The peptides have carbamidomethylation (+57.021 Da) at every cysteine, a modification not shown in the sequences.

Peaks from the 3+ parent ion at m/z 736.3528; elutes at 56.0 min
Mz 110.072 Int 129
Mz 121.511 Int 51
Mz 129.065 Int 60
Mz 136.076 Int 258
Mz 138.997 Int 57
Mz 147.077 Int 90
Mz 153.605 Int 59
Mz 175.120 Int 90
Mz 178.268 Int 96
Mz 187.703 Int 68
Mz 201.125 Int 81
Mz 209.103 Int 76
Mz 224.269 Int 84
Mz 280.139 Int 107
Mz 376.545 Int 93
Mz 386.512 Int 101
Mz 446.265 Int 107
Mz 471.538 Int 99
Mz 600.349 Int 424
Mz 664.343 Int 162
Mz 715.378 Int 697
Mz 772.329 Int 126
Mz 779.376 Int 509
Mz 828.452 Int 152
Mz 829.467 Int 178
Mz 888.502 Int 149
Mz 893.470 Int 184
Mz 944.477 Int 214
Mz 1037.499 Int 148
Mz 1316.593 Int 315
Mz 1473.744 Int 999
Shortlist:
#1 SSNLAAHIDQYDIDAM(ox)TGIR (90%)
PTMs: oxidation on M16; Elemental formula: C92H147N27O34S; Theoretical neutral mass: 2206.0324 Da; Error: +1.9 ppm; Explained intensity: 36%; Bonds covered: 5 of 19; Protein match: Alkyl hydroperoxide reductase subunit F (ahpF, P66012); Position in protein: 263-282; Species: Staphylococcus aureus; Neutral mass: 2206.037 Da; Cleavage: one end was not made by the enzyme; Order not shown by the fragments: S1-Q10, Y11-I13, A15-M16, T17-I19
Fragment annotation:
imm H	110.072
imm Y	136.076
a2	147.077
y1	175.120
internal AAH	280.139
y4	446.265
y6-64	600.349
y6	664.343
y7	779.376
y8-64	828.452
b10	1037.499

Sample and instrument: Derived from Staphylococcus aureus. Proteins were proteolysed with trypsin. The spectra were recorded on Orbitrap Fusion Lumos.